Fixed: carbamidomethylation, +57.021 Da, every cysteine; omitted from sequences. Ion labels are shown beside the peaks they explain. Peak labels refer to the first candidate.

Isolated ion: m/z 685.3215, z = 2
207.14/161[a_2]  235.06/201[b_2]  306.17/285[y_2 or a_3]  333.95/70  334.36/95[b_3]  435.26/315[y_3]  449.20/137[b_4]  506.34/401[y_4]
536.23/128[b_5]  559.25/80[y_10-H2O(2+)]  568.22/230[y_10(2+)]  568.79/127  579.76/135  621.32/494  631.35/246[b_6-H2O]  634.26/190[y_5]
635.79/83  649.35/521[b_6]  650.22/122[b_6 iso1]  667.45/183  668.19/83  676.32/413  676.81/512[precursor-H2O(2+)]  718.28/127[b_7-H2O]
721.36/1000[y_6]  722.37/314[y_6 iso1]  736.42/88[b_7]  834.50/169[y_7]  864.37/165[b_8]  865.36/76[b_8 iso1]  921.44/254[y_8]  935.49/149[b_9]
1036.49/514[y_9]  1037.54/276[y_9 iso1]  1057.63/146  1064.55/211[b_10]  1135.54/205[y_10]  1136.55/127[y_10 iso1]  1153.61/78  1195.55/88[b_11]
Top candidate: AYVDSLSQAEMR (confidence 0.99)
Modified residues: none; Molecular formula: C57H92N16O21S; Theoretical neutral mass: 1368.6344 Da; Mass error: -4.3 ppm; Share of listed intensity explained: 80%; Bonds covered: 10 of 11; From protein: glutamine--tRNA ligase (AB1Y20_022378, A0AB34JJC6); Taxon: Prymnesium parvum; Observed mass: 1368.628 Da; Stretches of unproven order: A1-Y2

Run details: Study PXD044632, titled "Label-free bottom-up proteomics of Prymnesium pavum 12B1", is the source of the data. This sample is of Prymnesium parvum origin. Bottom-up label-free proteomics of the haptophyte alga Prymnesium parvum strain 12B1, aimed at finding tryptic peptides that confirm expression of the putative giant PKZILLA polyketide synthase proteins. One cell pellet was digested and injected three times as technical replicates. Digestion: trypsin. Recorded with CID fragmentation (instrument: Orbitrap Fusion). Low-resolution MS/MS; allow 0.5 m/z on fragment masses.